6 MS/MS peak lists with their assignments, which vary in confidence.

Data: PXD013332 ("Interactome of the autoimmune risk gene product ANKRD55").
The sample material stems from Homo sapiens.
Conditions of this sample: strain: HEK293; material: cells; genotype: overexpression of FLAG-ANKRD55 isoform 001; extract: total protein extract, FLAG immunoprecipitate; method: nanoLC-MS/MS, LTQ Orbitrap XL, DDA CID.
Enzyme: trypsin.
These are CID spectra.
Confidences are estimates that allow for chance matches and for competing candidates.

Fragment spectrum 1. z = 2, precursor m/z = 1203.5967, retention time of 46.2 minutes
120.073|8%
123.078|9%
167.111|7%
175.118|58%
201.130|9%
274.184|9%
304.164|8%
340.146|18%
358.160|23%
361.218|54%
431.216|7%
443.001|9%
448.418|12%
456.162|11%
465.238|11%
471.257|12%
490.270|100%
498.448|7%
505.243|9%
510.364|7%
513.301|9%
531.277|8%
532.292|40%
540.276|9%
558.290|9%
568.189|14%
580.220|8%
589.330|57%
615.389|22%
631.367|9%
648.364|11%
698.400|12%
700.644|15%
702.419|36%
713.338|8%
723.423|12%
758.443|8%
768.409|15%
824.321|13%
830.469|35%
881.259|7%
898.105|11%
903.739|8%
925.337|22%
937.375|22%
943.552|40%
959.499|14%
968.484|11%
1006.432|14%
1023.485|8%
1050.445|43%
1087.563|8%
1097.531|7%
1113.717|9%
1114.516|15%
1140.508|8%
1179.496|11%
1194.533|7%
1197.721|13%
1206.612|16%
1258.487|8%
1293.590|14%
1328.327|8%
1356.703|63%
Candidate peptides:
- ELDLSNNC[+47.9847]LGDAGILQLVESVR - likely, 75%
Neutral mass: 2405.179 Da
Annotation:
175.12,y1
274.18,y2
340.15,b3-H2O
358.16,b3
361.22,y3
490.27,y4
540.28,b5-H2O
589.33,y5
702.42,y6
830.47,y7
937.38,b8
943.55,y8
968.48,y18^2+
1050.45,b9

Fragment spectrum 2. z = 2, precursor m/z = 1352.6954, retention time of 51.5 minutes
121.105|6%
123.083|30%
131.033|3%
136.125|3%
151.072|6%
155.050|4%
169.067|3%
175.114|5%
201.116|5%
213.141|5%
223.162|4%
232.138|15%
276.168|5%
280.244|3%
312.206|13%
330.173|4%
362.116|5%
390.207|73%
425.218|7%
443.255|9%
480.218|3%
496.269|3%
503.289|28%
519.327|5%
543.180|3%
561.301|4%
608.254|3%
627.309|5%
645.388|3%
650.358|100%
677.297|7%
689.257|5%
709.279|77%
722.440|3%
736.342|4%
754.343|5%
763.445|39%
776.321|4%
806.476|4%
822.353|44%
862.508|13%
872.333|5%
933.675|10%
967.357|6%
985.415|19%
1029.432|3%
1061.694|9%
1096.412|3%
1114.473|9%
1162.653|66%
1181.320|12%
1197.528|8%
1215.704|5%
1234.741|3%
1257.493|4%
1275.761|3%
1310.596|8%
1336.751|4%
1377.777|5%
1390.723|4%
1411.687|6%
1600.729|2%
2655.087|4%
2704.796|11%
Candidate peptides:
- LDTLC[+47.9847]DLYETLTITQAVIFINTR - likely, 70%
- LDTLC[+47.9847]DLYETLTITQAVIFLNTR - long shot, 20%
Neutral mass: 2703.376 Da
Annotation (top candidate):
276.17,y2
390.21,y3
443.26,b4
503.29,y4
650.36,y5
709.28,b6
763.45,y6
822.35,b7
862.51,y7
985.42,b8
1114.47,b9
1162.65,y10
1275.76,y11
1310.60,b11-H2O

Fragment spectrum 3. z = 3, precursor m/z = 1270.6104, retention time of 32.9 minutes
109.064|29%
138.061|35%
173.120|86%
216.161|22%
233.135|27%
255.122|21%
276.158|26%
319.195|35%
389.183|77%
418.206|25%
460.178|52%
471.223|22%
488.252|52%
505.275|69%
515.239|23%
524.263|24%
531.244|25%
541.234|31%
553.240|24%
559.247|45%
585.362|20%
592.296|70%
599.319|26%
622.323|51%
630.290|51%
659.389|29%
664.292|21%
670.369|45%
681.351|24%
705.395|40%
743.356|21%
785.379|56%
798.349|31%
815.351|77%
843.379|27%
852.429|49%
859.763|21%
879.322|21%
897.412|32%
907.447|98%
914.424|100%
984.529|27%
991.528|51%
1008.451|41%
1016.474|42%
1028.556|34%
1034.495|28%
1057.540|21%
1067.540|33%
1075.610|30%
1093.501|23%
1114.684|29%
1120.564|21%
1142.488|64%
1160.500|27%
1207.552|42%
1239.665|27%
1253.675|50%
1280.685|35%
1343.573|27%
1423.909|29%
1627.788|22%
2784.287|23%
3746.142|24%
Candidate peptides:
- GLGSSPDLELLLRSSQREEGDNEEEEYFVAQGQQ - long shot, 30%
Neutral mass: 3808.809 Da
Annotation:
531.24,y5
1120.56,b21^2+

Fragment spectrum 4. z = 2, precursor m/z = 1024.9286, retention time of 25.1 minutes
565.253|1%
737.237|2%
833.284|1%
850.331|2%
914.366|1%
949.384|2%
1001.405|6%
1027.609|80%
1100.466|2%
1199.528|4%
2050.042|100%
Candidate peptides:
- TDM[+31.9898]DNQIVVSDYAQM[+15.9949]DR - long shot, 35%
Neutral mass: 2047.843 Da
Annotation:
737.24,b6
833.28,b7-NH3
850.33,b7
914.37,y7
949.38,b8
1001.41,y8
1100.47,y9
1199.53,y10

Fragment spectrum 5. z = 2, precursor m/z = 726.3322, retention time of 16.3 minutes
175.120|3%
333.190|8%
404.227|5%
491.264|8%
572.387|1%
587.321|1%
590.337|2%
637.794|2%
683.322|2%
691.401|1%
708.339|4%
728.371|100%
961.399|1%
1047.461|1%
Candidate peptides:
- AQLM[+15.9949]NC[+47.9847]HVSAGTR - long shot, 35%
Neutral mass: 1450.650 Da
Annotation:
175.12,y1
333.19,y3
404.23,y4
491.26,y5
590.34,y6
961.40,b8

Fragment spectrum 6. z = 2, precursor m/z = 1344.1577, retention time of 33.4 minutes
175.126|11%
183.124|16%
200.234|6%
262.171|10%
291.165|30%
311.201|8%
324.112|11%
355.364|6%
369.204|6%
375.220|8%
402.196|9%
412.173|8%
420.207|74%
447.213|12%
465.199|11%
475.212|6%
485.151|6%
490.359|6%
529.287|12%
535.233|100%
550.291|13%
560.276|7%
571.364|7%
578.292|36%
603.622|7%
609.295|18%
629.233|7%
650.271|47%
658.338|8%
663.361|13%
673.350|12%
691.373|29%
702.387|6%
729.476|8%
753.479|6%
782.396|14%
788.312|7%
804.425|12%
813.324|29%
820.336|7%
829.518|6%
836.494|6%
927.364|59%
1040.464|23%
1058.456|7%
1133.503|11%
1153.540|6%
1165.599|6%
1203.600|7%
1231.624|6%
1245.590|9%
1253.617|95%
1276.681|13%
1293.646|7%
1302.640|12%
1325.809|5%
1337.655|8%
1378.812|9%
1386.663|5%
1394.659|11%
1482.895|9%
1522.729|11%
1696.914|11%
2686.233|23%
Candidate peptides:
- ILC[+47.9847]SIILSHHQGPSIINYDDESGK - very likely, 85%
Mass error: +3.7 ppm
Intensity explained: 51%
Backbone bonds with an ion: 13 of 23
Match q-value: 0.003
Neutral mass: 2686.301 Da
Annotation:
291.17,y3
402.20,y4-H2O
420.21,y4
465.20,b4
535.23,y5
550.29,a5
560.28,b5-H2O
578.29,b5
650.27,y6
673.35,b6-H2O
691.37,b6
813.32,y7
927.36,y8
1040.46,y9
1153.54,y10
1165.60,b10
1293.65,b11
1394.66,y13
1522.73,y14